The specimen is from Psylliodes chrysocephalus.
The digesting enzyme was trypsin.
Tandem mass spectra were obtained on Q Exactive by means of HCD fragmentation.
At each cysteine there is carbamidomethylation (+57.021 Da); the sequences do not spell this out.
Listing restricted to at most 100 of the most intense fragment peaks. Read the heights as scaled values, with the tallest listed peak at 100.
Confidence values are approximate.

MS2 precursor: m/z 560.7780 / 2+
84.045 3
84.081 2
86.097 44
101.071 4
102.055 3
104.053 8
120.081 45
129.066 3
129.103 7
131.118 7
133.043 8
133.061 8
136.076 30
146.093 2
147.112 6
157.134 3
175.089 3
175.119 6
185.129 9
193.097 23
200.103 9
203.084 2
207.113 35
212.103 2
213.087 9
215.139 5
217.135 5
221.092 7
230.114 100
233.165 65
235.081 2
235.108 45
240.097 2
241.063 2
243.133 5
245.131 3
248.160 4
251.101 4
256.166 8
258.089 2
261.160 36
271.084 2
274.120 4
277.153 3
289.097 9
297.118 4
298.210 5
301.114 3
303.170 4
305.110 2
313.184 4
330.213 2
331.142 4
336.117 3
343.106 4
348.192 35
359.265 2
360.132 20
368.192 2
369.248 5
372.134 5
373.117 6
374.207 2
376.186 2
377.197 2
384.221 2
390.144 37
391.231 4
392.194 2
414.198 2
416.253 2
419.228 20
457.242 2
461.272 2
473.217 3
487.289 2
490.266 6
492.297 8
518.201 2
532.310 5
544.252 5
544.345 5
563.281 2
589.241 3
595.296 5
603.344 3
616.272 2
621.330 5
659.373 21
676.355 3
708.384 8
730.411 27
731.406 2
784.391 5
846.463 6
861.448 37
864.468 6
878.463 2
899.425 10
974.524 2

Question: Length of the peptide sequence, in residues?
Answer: 10 amino acid residues.

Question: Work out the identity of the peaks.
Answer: 133.061 [y1], 230.114 [y2], 390.144 [y3], 518.201 [y4], 589.241 [y5], 235.108 [b2], 348.192 [b3], 419.228 [b4], 532.310 [b5], 603.344 [b6], 731.406 [b7], 212.103 [y2-H2O], 213.087 [y2-NH3], 372.134 [y3-H2O], 373.117 [y3-NH3], 207.113 [a2], 391.231 [a4], 256.166 [internal-ALA], 298.210 [internal-LAL], 313.184 [internal-LAQ], 360.132 [internal-AQC], 369.248 [internal-LALA], 384.221 [internal-ALAQ], 461.272 [internal-YLAL], 473.217 [internal-LAQC], 84.045 [imm. Q-NH3], 86.097 [imm. L/I], 101.071 [imm. Q], 133.043 [imm. C(cam)], 136.076 [imm. Y]

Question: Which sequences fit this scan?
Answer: AYLALAQCPN (0.99)

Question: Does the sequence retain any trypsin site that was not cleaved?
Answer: No.

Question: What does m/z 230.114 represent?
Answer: m/z: 230.114 | Ion: y2 | Description: the last 2 residues (PN), charge 1+

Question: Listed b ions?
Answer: b2, b3, b4, b5, b6 and b7.